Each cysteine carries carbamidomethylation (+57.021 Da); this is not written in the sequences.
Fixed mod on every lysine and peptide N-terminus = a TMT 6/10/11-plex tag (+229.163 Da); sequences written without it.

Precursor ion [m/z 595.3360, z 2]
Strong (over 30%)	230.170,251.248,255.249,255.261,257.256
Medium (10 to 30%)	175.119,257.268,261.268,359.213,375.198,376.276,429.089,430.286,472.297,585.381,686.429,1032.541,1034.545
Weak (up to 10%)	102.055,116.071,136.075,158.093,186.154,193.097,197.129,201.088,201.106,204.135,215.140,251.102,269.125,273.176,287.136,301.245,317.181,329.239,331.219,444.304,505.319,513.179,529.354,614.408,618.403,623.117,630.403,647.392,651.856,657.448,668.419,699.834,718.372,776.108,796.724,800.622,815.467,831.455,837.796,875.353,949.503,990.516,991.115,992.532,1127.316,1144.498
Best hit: ELLTEAER, probability 98%
Formula: C48[13C]4H89N12[15N]O18 | Calculated monoisotopic mass: 1188.6553 Da | Precursor mass error: +1.8 ppm | Intensity explained: 27% | Cleavages seen: 6 of 7 | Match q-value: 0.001 | Protein match: Kynurenine 3-monooxygenase (KMO, A0A3Q2CHD3) | Measured neutral mass: 1188.657 Da
Assigned peaks: 102.055 [Imm-E], 158.093 [y(1)-17], 175.119 [y(1)], 230.170 [cleaved tag], 287.136 [y(2)-17], 331.219 [a(1)], 359.213 [b(1)], 375.198 [y(3)], 444.304 [a(2)], 472.297 [b(2)], 585.381 [b(3)], 668.419 [b(4)-18], 686.429 [b(4)], 718.372 [y(6)], 815.467 [b(5)], 831.455 [y(7)]

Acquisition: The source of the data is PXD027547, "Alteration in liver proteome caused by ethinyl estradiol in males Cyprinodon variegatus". Sample origin: Cyprinodon variegatus. The sample: run type: fraction series; material: liver; sex: male; TMT mix: 5 ethinyl estradiol 100 ng/L pools and 5 solvent control (DMSO) pools; time: 7 days exposure. Cleaved with trypsin. These spectra were measured on LTQ Orbitrap Elite.